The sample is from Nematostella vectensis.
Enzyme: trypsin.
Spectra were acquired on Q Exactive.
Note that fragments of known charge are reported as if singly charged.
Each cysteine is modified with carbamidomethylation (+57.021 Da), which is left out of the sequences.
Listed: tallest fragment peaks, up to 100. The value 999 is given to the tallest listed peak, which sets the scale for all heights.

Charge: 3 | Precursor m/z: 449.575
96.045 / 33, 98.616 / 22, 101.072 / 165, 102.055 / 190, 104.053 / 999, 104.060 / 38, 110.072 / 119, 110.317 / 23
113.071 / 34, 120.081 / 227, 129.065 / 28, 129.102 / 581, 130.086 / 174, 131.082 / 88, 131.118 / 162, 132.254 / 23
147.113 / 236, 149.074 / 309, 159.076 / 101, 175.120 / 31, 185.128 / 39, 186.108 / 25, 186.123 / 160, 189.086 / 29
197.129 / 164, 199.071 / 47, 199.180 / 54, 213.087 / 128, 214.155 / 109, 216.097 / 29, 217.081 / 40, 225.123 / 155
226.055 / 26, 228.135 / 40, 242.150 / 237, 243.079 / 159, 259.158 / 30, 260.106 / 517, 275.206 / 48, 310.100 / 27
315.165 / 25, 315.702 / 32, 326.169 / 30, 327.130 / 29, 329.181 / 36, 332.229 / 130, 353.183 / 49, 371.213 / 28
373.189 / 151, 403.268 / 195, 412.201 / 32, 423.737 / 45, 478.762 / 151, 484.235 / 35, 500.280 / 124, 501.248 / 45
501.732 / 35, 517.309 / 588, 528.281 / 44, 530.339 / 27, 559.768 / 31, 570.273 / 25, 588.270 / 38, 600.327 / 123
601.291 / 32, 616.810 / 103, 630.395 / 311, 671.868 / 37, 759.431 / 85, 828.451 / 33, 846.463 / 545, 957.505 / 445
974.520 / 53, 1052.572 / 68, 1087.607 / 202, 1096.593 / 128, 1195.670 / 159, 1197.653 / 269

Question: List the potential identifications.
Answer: MQIQSEINAGKK 99%

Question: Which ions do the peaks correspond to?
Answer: [(101.072, "immonium Q"), (102.055, "immonium E"), (104.053, "immonium M"), (129.065, "int AG"), (129.102, "y1-H2O"), (130.086, "y1-NH3"), (147.113, "y1"), (186.123, "int GK"), (189.086, "int SE-CO"), (199.071, "int SE-H2O"), (214.155, "int QI-CO"), (216.097, "int QS"), (217.081, "int SE"), (228.135, "int IN"), (242.150, "int QI"), (243.079, "b2-NH3"), (259.158, "y5 2+"), (260.106, "b2"), (275.206, "y2"), (315.702, "y6 2+"), (329.181, "int IQS"), (332.229, "y3"), (371.213, "y7-H2O 2+"), (373.189, "b3"), (403.268, "y4"), (423.737, "y8 2+"), (478.762, "y9-H2O 2+"), (500.280, "y5-NH3"), (501.248, "b4"), (517.309, "y5"), (570.273, "b5-H2O"), (630.395, "y6"), (759.431, "y7"), (828.451, "y8-H2O"), (846.463, "y8"), (957.505, "y9-NH3"), (974.520, "y9"), (1087.607, "y10"), (1197.653, "y11-H2O")]

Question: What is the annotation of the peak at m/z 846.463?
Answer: m/z 846.463 represents y8, namely the last 8 residues (SEINAGKK), charge 1+.

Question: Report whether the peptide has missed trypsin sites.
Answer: 1 altogether: after K11.

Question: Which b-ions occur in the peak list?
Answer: b2, b3 and b4.